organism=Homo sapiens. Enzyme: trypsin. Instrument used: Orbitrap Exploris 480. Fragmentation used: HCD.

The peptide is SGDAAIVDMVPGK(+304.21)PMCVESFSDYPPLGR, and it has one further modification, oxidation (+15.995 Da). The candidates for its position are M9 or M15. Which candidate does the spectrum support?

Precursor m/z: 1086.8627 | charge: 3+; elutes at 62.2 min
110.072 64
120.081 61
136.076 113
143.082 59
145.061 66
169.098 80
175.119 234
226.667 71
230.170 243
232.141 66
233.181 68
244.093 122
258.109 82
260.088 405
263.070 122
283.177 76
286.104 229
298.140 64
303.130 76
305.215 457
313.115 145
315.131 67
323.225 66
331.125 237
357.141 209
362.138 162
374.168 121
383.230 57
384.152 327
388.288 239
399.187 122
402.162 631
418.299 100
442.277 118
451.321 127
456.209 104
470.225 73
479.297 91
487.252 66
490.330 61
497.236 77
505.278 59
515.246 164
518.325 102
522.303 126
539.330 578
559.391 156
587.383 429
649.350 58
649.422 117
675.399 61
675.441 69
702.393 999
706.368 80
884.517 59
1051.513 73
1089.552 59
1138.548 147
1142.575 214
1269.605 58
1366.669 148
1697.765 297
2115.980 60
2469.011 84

M9 bears the modification, and the peptide is SGDAAIVDM(+15.99)VPGK(+304.21)PMCVESFSDYPPLGR. The fragment evidence, y18 2+ at 1142.575 and y15 at 1697.765, agrees with M9 but not with M15.

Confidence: 99%
Assigned peaks: 175.119 -> y1; 232.141 -> y2; 442.277 -> y4; 539.330 -> y5; 702.393 -> y6; 1051.513 -> y9; 1138.548 -> y10; 1366.669 -> y12; 1697.765 -> y15; 1142.575 -> y18 2+; 145.061 -> b2; 260.088 -> b3; 331.125 -> b4; 402.162 -> b5; 515.246 -> b6; 522.303 -> y5-NH3; 313.115 -> b4-H2O; 384.152 -> b5-H2O; 497.236 -> b6-H2O; 303.130 -> a4; 374.168 -> a5; 487.252 -> a6; 143.082 -> int(AA); 244.093 -> int(GDA); 258.109 -> int(DAA); 263.070 -> int(DM(+15.99)); 315.131 -> int(GDAA); 362.138 -> int(VDM(+15.99)); 490.330 -> int(GK(+304.21)); 587.383 -> int(PGK(+304.21)); 120.081 -> imm. F; 136.076 -> imm. Y; 305.215 -> intact tag